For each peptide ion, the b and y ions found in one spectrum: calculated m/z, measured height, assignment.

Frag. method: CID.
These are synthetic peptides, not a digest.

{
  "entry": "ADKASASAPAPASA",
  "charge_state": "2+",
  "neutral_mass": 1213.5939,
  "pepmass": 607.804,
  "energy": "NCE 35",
  "peaks": {"870.43": [100, "b10"],"513.27": [79, "y6"],"702.34": [74, "b8"],"345.18": [62, "y4"],"584.30": [40, "y7"],"631.30": [34, "b7"],"544.27": [24, "b6"],"563.28": [24, "b13^2"],"671.34": [21, "y8"],"1038.52": [20, "b12"],"514.77": [17, "y12^2"],"519.76": [11, "b12^2"],"742.37": [10, "y9"],"473.24": [9, "b5"],"829.41": [6, "y10"],"900.44": [6, "y11"],"799.39": [5, "b9"],"386.20": [4, "b4"],"416.21": [4, "y5"],"484.25": [4, "b11^2"],"572.29": [4, "y13^2"],"177.09": [2, "y2"],"315.17": [2, "b3"]}
}

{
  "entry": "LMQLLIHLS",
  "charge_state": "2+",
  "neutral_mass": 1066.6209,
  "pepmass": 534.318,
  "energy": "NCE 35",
  "peaks": {"356.19": [100, "y3"],"823.50": [99, "y7"],"469.28": [98, "y4"],"712.44": [71, "b6"],"582.36": [69, "y5"],"695.45": [63, "y6"],"599.36": [62, "b5"],"412.26": [56, "y7^2"],"849.50": [49, "b7"],"373.19": [42, "b3"],"425.25": [36, "b7^2"],"481.80": [36, "b8^2"],"486.27": [35, "b4"],"245.13": [30, "b2"],"477.78": [19, "y8^2"],"219.13": [13, "y2"],"962.59": [5, "b8"],"291.68": [3, "y5^2"],"954.54": [3, "y8"]}
}

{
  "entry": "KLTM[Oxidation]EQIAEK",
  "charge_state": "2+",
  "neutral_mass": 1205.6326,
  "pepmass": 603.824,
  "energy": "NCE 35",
  "peaks": {"965.46": [100, "y8"],"1078.54": [86, "y9"],"1060.53": [66, "b9"],"931.49": [52, "b8"],"860.45": [34, "b7"],"347.19": [30, "y3"],"864.41": [23, "y7"],"717.38": [18, "y6"],"588.34": [16, "y5"],"747.37": [16, "b6"],"539.78": [14, "y9^2"],"242.19": [12, "b2"],"276.16": [12, "y2"],"460.28": [12, "y4"],"619.31": [12, "b5"],"530.77": [11, "b9^2"],"483.23": [9, "y8^2"],"490.27": [5, "b4"],"343.23": [4, "b3"],"466.25": [4, "b8^2"]}
}

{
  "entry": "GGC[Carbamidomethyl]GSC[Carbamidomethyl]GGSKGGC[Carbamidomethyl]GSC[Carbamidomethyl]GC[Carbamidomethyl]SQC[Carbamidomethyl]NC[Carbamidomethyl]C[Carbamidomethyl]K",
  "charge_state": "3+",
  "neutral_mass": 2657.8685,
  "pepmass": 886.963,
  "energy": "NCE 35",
  "peaks": {"1192.90": [100, "y22^2"],"1040.86": [73, "y19^2"],"1120.88": [64, "y20^2"],"741.25": [45, "y5"],"1164.39": [40, "y21^2"],"956.34": [39, "y7"],"869.31": [32, "y6"],"876.28": [27, "y15^2"],"1173.39": [27, "y9"],"1012.35": [25, "y18^2"],"852.28": [19, "b18^2"],"667.21": [18, "y10^2"],"819.26": [18, "y13^2"],"581.22": [17, "y4"],"739.24": [17, "y12^2"],"847.77": [17, "y14^2"],"908.33": [15, "b10"],"983.84": [15, "y17^2"],"1176.87": [15, "b23^2"],"1182.41": [14, "b13"],"959.82": [13, "b20^2"],"1022.38": [13, "b12"],"1239.43": [12, "b14"],"780.24": [11, "b9"],"940.33": [11, "y16^2"],"1096.86": [11, "b22^2"],"1333.42": [11, "y10"],"772.26": [10, "b17^2"],"965.36": [10, "b11"],"1039.84": [10, "b21^2"],"467.17": [9, "y3"],"743.75": [9, "b16^2"],"1326.46": [8, "b15"],"579.16": [6, "b6"],"710.73": [6, "y11^2"],"1116.37": [6, "y8"],"307.14": [5, "y2"],"663.73": [5, "b15^2"],"1256.89": [5, "b24^2"],"419.13": [4, "b5"],"1486.49": [4, "b16"],"275.08": [3, "b3"],"435.16": [3, "y6^2"],"587.20": [3, "y9^2"],"636.19": [3, "b7"],"693.21": [3, "b8"],"1420.45": [3, "y11"],"1477.47": [3, "y12"],"1543.51": [3, "b17"],"478.67": [2, "y7^2"],"511.69": [2, "b12^2"],"558.69": [2, "y8^2"],"591.71": [2, "b13^2"],"895.79": [2, "b19^2"],"332.10": [1, "b4"],"454.67": [1, "b10^2"],"1703.54": [1, "b18"]}
}